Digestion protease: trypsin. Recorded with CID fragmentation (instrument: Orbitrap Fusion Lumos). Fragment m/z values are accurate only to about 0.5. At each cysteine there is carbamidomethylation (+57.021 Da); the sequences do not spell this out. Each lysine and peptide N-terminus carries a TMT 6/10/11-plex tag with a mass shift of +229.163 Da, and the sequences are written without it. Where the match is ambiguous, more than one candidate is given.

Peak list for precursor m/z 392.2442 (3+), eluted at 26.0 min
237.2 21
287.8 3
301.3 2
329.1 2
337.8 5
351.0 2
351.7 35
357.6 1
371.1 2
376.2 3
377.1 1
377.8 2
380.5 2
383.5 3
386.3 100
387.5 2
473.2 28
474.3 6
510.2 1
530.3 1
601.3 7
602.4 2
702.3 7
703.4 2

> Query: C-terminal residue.
It is lysine (K).

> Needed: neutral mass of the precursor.
The neutral mass is 1173.711 Da, from (m/z − 1.00728) × 3.

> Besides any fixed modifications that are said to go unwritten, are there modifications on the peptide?
Nope.

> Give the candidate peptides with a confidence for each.
GVSQTPK
Assignment confidence: 90%

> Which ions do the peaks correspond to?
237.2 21 y2++ or b3++
287.8 3 y3++
301.3 2 ?
329.1 2 ?
337.8 5 ?
351.0 2 ?
351.7 35 y4++ or b5++
357.6 1 ?
371.1 2 ?
376.2 3 y1
377.1 1 y1 iso1
377.8 2 ?
380.5 2 ?
383.5 3 ?
386.3 100 ?
387.5 2 ?
473.2 28 y2 or b3
474.3 6 ?
510.2 1 ?
530.3 1 ?
601.3 7 b4
602.4 2 b4 iso1
702.3 7 ?
703.4 2 ?

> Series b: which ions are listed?
b4.

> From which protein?
Predicted gene 8334 (Gm8334, A0ABA7IXC4), residues 44 to 50 (shared; other genes: 9).